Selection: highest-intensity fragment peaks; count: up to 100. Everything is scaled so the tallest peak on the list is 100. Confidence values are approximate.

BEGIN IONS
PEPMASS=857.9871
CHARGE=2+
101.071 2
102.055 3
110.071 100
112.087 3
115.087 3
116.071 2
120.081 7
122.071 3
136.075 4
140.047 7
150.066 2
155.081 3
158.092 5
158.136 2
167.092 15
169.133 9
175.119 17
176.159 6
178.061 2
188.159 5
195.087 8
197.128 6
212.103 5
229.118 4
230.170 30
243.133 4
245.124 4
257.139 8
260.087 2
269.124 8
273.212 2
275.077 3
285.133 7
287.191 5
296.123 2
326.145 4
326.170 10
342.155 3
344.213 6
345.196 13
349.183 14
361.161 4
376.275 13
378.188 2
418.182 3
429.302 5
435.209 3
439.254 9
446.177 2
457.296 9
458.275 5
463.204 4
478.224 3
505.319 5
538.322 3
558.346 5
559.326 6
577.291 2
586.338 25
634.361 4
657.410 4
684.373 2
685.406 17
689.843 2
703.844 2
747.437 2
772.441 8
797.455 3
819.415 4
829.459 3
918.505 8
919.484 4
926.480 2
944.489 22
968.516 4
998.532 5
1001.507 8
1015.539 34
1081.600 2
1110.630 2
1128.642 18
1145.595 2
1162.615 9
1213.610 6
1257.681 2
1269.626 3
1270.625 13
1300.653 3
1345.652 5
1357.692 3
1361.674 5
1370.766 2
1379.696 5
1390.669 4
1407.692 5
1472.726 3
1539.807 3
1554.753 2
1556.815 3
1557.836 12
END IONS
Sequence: (tmt)-DLEPLGNLEEK(tmt)
ID confidence: probable
Theoretical neutral mass: 1713.9555 Da; Source protein: Fibronectin type-III domain-containing protein (NEMVEDRAFT_v1g245242, A7SH50); Position in protein: 85-95; Observed mass: 1713.960 Da; Order not shown by the fragments: G6-N7
Fragment ions:
102.055 Imm-E
230.170 intact tag
345.196 b(1)+
376.275 y(1)+
458.275 b(2)+
505.319 y(2)+
559.326 a(3)+
634.361 y(3)+
684.373 b(4)+
747.437 y(4)+
797.455 b(5)+
918.505 y(6)+
968.516 b(7)+
1081.600 b(8)+
1110.630 y(8)-H2O+
1128.642 y(8)+
1257.681 y(9)+
1370.766 y(10)+

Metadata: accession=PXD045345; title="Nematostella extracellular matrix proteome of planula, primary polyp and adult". The sample comes from Nematostella vectensis. Experimental condition: material: decellularized mesoglea (extracellular matrix). Digestion of the proteins employed trypsin. Analysis was carried out on Q Exactive.